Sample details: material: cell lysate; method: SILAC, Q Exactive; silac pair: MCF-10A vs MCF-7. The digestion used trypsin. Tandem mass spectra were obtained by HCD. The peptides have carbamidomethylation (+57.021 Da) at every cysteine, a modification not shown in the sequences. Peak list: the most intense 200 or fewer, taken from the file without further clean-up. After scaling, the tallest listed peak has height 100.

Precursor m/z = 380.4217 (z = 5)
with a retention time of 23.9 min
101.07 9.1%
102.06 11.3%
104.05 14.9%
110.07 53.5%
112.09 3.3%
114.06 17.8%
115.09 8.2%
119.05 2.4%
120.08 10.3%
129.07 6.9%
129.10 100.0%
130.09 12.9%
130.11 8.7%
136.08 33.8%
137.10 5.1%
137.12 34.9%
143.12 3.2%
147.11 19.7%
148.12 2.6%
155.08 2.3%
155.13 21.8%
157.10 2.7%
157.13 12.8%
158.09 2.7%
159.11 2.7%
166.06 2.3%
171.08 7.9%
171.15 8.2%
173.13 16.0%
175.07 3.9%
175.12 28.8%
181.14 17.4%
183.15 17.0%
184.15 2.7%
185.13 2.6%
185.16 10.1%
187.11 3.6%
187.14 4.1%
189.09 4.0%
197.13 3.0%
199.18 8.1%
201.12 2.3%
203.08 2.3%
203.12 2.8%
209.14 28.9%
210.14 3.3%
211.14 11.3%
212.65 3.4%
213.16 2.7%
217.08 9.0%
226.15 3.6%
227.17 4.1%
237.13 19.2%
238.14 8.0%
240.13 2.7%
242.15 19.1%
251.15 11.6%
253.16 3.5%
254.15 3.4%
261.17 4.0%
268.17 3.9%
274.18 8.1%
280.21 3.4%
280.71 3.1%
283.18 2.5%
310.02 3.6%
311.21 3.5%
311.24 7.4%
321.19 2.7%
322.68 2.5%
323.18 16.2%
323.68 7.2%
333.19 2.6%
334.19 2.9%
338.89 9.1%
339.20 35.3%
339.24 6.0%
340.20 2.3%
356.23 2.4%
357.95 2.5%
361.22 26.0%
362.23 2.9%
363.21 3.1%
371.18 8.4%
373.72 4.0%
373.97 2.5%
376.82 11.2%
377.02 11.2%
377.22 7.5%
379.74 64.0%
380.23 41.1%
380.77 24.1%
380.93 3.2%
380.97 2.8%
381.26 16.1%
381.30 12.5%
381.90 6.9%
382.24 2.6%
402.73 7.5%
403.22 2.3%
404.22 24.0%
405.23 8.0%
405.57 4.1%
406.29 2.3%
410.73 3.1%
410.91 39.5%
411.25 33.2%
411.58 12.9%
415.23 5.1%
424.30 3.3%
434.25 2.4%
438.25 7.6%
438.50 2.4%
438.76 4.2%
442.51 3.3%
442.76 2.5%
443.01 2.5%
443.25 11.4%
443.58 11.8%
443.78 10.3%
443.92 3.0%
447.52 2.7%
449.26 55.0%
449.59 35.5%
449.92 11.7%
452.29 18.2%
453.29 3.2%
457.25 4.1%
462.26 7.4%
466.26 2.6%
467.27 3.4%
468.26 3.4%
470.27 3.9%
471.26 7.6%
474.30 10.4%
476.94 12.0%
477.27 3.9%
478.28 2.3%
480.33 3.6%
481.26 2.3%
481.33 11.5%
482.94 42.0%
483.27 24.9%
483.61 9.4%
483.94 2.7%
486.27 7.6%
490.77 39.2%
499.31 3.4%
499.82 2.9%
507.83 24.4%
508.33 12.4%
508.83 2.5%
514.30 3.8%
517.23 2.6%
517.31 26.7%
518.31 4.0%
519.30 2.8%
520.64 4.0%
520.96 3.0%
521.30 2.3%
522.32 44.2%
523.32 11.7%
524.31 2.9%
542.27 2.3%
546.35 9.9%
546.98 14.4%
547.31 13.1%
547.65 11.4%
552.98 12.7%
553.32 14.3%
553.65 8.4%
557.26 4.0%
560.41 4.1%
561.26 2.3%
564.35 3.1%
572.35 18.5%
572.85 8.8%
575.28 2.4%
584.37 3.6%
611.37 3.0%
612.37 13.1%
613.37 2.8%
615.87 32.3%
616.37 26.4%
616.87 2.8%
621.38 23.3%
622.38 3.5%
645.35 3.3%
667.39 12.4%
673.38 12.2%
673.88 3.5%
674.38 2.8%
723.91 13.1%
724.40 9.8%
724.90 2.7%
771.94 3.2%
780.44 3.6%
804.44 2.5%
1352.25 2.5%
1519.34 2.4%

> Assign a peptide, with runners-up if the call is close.
[Acetyl]-AKPLTDSEKRKQISVR (confidence 0.99)

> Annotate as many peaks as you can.
immonium Q: 101.07
immonium E: 102.06
immonium R-NH3: 112.09
b1: 114.06
y1-NH3: 158.09
y1: 175.12
b2: 242.15
b5-H2O++: 268.17
y2: 274.18
a3: 311.21
b3-H2O: 321.19
y8+++: 338.89
b3: 339.20
int(KPL): 339.24
b3 iso1: 340.20
y3: 361.22
y3 iso1: 362.23
parent-H2O^5: 376.82
parent-NH3^5: 377.02
parent-NH3^5 iso1: 377.22
y10+++: 410.91
y10+++ iso1: 411.25
y10+++ iso2: 411.58
y7++: 443.78
y11+++: 449.26
y11+++ iso1: 449.59
y11+++ iso2: 449.92
b4: 452.29
b4 iso1: 453.29
y4: 474.30
y12+++: 482.94
y12+++ iso1: 483.27
y12+++ iso2: 483.61
y12+++ iso3: 483.94
y8-NH3++: 499.31
y8-NH3++ iso1: 499.82
y8++: 507.83
y8++ iso1: 508.33
y8++ iso2: 508.83
y13+++: 520.64
y14+++: 552.98
y14+++ iso1: 553.32
y14+++ iso2: 553.65
y9++: 572.35
y9++ iso1: 572.85
y10++: 615.87
y10++ iso1: 616.37
y10++ iso2: 616.87
y11++: 673.38
y11++ iso1: 673.88
y12++: 723.91
y12++ iso1: 724.40
y13-NH3++: 771.94
y13++: 780.44
b14-NH3++: 804.44